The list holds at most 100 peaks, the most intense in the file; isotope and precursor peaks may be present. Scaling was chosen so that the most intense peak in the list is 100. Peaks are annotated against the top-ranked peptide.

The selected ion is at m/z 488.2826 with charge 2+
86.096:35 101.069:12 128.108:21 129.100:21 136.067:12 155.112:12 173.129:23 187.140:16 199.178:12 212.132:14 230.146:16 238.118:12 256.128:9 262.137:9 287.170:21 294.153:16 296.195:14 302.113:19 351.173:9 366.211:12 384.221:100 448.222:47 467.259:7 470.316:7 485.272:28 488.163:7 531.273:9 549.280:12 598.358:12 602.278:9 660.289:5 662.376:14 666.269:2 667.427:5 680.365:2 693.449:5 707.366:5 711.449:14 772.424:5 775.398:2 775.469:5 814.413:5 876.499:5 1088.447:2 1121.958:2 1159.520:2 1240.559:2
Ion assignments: 86.096: immonium L/I, 173.129: a_2+, 238.118: int. TPG-H2O, 256.128: int. TPG, 294.153: y_2+, 296.195: b_3-H2O+, 351.173: y_3+, 448.222: y_4+, 485.272: y_5-CH4SO+, 531.273: y_5-H2O+, 549.280: y_5+, 598.358: y_6-CH4SO+, 662.376: y_6+, 711.449: y_7-CH4SO+, 775.469: y_7+, 876.499: y_8+
Best candidate: VTLLTPGM[Oxidation]K
Confidence in the match: 75%
Runners-up: VTILTPGM[Oxidation]K (confidence 25%)
Neutral mass: 974.551 Da

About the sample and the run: Cleaved with trypsin.